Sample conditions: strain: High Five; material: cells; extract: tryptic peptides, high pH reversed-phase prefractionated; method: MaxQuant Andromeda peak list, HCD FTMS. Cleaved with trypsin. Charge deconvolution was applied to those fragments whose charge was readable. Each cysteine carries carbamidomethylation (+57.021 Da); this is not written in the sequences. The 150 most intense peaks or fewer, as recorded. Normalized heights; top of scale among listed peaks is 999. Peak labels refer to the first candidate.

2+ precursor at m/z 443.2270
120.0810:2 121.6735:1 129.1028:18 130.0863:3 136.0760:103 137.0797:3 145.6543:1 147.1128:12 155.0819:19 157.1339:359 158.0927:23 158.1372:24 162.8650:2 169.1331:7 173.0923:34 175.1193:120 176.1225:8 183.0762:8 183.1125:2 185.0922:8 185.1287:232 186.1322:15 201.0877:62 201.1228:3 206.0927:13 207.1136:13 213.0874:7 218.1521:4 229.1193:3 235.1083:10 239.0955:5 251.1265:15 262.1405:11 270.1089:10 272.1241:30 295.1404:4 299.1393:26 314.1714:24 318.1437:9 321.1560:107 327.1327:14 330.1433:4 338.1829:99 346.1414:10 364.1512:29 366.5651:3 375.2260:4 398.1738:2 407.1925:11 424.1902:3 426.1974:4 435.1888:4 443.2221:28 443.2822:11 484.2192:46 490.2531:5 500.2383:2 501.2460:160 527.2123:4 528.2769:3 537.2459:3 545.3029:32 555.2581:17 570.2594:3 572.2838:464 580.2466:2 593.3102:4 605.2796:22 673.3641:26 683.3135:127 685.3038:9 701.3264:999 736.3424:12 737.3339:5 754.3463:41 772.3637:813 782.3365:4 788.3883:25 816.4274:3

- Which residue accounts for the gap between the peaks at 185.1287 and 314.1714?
  The gap equals 129.0427 and corresponds to glutamate (E), which has a residue mass of 129.0426.

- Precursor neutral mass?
  884.439 Da, which is the difference m/z − 1.00728 multiplied by 2.

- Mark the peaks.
  m/z 136.0760: immonium Y
m/z 137.0797: immonium Y iso1
m/z 157.1339: a2
m/z 158.0927: y1-NH3
m/z 158.1372: a2 iso1
m/z 173.0923: int. AE-CO
m/z 175.1193: y1
m/z 176.1225: y1 iso1
m/z 183.0762: int. AE-H2O
m/z 185.1287: b2
m/z 186.1322: b2 iso1
m/z 201.0877: int. AE
m/z 207.1136: int. AY-CO
m/z 235.1083: int. AY
m/z 272.1241: int. AEA
m/z 299.1393: int. YY-CO
m/z 314.1714: b3
m/z 321.1560: y2-NH3
m/z 327.1327: int. YY
m/z 338.1829: y2
m/z 346.1414: int. EAY-H2O
m/z 364.1512: int. EAY
m/z 398.1738: int. AYY
m/z 435.1888: int. AEAY
m/z 484.2192: y3-NH3
m/z 501.2460: y3
m/z 527.2123: int. EAYY
m/z 555.2581: y4-NH3
m/z 572.2838: y4
m/z 683.3135: y5-H2O
m/z 701.3264: y5
m/z 754.3463: y6-H2O
m/z 772.3637: y6

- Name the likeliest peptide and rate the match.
  - LAEAYYR (confidence 99%)

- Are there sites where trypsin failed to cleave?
  Zero missed sites.

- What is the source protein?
  DnaJ homolog subfamily C member 3 (LOC113493013, A0A7E5VE52, Trichoplusia ni), residues 156 to 162.

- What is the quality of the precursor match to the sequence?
  The calculated m/z is 443.2269, so the error is +0.3 ppm.